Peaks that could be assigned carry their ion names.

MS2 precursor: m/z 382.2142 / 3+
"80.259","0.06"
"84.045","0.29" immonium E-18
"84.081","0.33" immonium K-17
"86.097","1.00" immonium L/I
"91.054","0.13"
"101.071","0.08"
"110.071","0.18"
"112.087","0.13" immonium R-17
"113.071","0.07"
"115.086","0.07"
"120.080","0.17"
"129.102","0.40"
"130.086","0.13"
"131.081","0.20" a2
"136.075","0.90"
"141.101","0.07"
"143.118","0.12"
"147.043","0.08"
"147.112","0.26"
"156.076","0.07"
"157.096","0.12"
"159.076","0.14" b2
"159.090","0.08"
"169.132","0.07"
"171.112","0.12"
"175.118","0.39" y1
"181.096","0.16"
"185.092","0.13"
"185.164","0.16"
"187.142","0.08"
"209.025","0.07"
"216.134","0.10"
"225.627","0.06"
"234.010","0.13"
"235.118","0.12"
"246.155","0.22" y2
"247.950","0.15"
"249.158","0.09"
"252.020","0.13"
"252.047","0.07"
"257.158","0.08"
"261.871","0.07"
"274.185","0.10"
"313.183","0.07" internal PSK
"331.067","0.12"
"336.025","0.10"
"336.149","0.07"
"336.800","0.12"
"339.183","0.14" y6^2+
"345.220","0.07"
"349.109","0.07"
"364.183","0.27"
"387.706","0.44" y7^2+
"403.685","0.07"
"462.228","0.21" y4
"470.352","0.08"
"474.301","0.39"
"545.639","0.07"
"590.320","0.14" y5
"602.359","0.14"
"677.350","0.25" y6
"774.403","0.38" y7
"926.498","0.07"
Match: TGLVPSKSEAR
ID confidence: firm
Mods: none
Theoretical neutral mass: 1143.6248 Da
Precursor mass error: -3.5 ppm
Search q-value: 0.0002
Protein match: Tyrosine--tRNA ligase (tyrS, A0A0K2GCB0)
Organism: Nitrospira moscoviensis
Neutral mass: 1143.621 Da
Order not fixed by the main ion series: T1-G2, L3-V4, S8-E9

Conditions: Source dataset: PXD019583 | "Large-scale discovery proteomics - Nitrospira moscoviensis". In terms of species, the sample is from Nitrospira moscoviensis. Conditions of this sample: run type: fraction series; strain: M-1; genome: NZ_CP011801.1; material: cells; medium: NOB mineral salts medium with nitrite; setting: membrane bioreactor, steady state; extract: soluble protein fraction, high pH reversed-phase fractionated; fraction: high pH fraction 2. Proteins were subjected to digestion with trypsin. Mass spectrometer used: Q Exactive.